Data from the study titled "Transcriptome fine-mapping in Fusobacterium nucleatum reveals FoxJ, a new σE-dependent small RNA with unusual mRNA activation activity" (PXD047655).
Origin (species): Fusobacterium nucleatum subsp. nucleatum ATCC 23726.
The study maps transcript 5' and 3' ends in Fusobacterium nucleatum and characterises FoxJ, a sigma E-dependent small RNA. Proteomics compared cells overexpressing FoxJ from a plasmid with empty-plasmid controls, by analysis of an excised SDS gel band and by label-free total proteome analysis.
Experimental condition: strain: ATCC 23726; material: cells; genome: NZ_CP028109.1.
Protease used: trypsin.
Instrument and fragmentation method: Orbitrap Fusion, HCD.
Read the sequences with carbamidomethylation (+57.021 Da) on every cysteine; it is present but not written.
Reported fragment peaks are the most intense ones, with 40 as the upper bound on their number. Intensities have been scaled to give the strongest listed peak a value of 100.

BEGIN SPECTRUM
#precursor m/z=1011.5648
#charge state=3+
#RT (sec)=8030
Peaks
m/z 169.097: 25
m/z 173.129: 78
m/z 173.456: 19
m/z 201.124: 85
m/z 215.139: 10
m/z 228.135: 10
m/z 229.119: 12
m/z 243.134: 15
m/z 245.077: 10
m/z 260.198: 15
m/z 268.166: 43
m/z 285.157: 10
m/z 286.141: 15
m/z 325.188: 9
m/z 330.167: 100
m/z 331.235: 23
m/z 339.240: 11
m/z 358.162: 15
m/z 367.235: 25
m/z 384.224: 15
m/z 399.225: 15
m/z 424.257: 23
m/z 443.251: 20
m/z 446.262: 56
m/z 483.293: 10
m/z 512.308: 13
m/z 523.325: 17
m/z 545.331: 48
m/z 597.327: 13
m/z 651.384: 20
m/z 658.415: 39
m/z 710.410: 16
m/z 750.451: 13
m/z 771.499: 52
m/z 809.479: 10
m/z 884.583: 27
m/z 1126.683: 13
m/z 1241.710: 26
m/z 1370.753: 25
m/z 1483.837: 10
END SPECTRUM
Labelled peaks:
330.17	b(3)
201.12	b(2)
173.13	a(2)
446.26	y(4)
771.50	y(7)
545.33	y(5)
268.17	int(PAV)
658.42	y(6)
884.58	y(8)
1241.71	y(11)
169.10	int(PA)
367.24	int(PAVV)
1370.75	y(12)
331.24	y(3)
424.26	int(PAVVG)
443.25	b(4)
523.33	int(PAVVGV)
710.41	b(7)
286.14	int(VDA)
358.16	int(LDE)
243.13	int(LE)
260.20	y(2)
399.23	int(AVLD)
1126.68	y(10)
229.12	int(LD)
285.16	int(GVGA)
228.14	int(VGA)
215.14	int(LE-CO)
245.08	int(DE)
1483.84	y(13)
809.48	b(8)
Putative peptide: SLELPAVVGVGAVLDELEDNQILIVDALK
P(correct): 0.70
Alternative assignments: SLELPAVVGVGAVLDELEDNQILIVDAIK (prob. 0.25)
Precursor neutral mass: 3031.673 Da